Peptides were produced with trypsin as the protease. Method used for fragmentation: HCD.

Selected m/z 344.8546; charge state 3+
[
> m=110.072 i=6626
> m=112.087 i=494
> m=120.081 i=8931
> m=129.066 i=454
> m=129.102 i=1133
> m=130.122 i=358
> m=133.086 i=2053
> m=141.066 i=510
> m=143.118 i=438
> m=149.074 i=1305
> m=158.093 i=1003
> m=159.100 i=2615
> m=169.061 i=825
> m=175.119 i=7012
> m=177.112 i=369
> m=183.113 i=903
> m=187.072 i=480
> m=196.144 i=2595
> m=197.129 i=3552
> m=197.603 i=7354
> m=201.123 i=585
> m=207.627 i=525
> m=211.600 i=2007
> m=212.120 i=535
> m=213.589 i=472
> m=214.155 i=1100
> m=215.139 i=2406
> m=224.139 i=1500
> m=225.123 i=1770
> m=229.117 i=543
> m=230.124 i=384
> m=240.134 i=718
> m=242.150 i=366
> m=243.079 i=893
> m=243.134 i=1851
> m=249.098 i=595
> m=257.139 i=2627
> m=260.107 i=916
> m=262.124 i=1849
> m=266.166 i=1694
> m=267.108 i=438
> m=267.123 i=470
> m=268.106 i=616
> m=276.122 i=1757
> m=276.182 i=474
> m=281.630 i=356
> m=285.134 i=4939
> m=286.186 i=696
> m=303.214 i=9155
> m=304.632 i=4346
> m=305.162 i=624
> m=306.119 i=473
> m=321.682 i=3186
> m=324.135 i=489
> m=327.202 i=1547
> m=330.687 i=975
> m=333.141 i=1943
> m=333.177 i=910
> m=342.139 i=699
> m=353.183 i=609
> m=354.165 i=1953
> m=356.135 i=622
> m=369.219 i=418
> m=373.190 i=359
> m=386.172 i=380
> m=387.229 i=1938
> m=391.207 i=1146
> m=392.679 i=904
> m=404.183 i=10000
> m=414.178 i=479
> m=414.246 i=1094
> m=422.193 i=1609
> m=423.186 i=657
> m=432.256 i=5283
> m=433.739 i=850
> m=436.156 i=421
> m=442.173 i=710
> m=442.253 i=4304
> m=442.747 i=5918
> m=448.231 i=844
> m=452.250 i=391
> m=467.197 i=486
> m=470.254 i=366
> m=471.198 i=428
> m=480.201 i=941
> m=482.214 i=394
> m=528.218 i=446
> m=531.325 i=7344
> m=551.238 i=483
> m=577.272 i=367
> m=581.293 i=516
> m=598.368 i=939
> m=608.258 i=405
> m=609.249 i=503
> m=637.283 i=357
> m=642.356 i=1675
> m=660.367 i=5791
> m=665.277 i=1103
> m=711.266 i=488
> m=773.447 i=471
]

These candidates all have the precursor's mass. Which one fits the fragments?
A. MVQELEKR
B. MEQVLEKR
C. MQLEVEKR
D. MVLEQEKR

C
How many b and y ions does each candidate match? 3 for A, 3 for B, 11 for C and 3 for D.

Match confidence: 0.99
Peak assignments:
- 303.214: y2
- 531.325: y4
- 175.119: y1
- 442.747: y7-NH3(2+)
- 660.367: y5
- 432.256: y3
- 442.253: y7-H2O(2+)
- 321.682: y5-H2O(2+)
- 387.229: y6(2+)
- 266.166: y4(2+)
- 642.356: y5-H2O
- 414.246: y3-H2O
- 158.093: y1-NH3
- 330.687: y5(2+)
- 260.107: b2
- 243.079: b2-NH3
- 286.186: y2-NH3
- 207.627: y3-H2O(2+)
- 112.087: imm R-NH3
- 773.447: y6
- 373.190: b3